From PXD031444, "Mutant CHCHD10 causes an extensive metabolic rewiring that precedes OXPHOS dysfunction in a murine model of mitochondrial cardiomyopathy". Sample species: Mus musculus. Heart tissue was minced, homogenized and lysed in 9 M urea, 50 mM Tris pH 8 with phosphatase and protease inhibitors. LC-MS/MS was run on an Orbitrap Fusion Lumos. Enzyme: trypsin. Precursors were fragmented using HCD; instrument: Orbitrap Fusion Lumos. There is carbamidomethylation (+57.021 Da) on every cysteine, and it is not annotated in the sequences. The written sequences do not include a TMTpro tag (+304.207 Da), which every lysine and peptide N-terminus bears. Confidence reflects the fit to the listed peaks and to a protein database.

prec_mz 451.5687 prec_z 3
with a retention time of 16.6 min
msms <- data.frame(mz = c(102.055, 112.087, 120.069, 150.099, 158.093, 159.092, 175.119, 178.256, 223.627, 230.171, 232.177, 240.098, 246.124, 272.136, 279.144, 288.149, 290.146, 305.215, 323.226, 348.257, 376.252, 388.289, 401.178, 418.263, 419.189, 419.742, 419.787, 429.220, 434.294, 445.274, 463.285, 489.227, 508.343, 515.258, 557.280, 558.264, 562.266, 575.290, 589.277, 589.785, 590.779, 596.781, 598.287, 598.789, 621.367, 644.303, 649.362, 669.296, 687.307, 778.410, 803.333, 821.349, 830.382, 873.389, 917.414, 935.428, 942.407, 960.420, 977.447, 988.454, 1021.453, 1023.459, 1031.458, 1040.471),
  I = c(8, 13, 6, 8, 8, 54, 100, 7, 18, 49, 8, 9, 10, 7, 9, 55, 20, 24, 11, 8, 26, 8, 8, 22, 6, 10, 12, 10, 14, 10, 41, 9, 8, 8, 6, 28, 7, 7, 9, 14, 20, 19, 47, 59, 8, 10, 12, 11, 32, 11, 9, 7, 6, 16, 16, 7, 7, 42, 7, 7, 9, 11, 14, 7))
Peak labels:
175.119	y1 +R
290.146	y2 +D
223.627	y3 2+ +R
575.290	y4 +E
288.149	y4 2+
977.447	y7 +SWE
489.227	y7 2+
376.252	b1 +A
463.285	b2 +S
649.362	b3 +W
778.410	b4 +E
158.093	y1-NH3
272.136	y2-H2O
429.220	y3-NH3
557.280	y4-H2O
558.264	y4-NH3
279.144	y4-H2O 2+
687.307	y5-NH3
873.389	y6-NH3
960.420	y7-NH3
445.274	b2-H2O
348.257	a1
621.367	a3
401.178	int(ERD)
102.055	immonium E
112.087	immonium R-NH3
159.092	immonium W
305.215	intact tag
Shortlist: {"ASWEERDR": "99%"}
Modifications: only the fixed ones | Error: +2.8 ppm | Bonds covered: 7 of 7 | Order not shown by the fragments: none